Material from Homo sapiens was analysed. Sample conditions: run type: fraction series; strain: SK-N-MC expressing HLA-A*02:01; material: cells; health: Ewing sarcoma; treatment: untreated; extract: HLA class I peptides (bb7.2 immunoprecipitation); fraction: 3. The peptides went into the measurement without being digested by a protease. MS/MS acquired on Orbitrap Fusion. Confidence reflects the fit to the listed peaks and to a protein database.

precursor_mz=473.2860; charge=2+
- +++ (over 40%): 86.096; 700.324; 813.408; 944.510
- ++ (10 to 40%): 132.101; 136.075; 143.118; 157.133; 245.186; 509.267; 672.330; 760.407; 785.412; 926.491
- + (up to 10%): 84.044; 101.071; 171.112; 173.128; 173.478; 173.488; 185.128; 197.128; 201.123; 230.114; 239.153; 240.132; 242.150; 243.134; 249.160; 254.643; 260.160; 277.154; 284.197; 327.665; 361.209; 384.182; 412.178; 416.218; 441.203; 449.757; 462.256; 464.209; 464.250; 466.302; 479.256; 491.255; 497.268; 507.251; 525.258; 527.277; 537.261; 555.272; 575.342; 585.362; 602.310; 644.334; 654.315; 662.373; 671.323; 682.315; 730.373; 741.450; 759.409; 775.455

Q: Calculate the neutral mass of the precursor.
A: That works out to 944.557 Da: (m/z − 1.00728) × 2.

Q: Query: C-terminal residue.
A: Leucine or isoleucine (L/I).

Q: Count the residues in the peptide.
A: Residues: 9.

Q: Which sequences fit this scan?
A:
  GLLSLTTQL: 99%

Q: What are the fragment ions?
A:
y1 132.10
y2 260.16
y3 361.21
y4 462.26
y5 575.34
y6 662.37
y7 775.46
b2 171.11
b3 284.20
b6 585.36
y2-H2O 242.15
y2-NH3 243.13
b5-H2O 466.30
a2 143.12
imm. Q-NH3 84.04
imm. L/I 86.10
imm. Q 101.07

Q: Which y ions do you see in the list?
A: y1, y2, y3, y4, y5, y6 and y7.

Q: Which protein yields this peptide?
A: Small ribosomal subunit protein mS27 (MRPS27, Q92552), residues 351 to 359.

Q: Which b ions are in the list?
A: b2, b3 and b6.

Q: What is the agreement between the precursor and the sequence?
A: m/z calculated: 473.2844. Resulting error: +3.4 ppm.